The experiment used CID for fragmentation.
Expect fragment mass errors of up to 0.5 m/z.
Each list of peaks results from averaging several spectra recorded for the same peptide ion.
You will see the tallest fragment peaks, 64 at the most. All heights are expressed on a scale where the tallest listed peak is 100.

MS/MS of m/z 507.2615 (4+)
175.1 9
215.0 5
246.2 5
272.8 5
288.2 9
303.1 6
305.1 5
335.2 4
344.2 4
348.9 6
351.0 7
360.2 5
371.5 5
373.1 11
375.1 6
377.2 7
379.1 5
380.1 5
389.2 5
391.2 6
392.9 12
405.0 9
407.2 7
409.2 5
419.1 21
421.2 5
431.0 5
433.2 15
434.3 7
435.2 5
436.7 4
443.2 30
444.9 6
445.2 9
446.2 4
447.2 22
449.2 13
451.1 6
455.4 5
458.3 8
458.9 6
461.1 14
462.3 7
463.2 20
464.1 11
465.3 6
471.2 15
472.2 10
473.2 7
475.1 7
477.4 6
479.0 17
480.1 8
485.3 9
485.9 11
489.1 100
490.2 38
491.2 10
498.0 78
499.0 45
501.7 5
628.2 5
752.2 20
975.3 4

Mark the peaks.
y1 at 175.1; b4 at 360.2; y3 at 373.1; y11^3 at 447.2; a5 at 461.1; b5-18 at 471.2; b5 at 489.1; b5 iso1 at 490.2

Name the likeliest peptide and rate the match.
NSGTEPTIIHYLETPPTR
Conf.: 99%

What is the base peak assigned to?
For m/z 489.1, the assignment is b5: the first 5 residues (NSGTE), charge 1+.

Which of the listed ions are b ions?
b4 and b5.

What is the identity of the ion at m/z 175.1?
Peak m/z 175.1 -> y1: the last residue (R), charge 1+.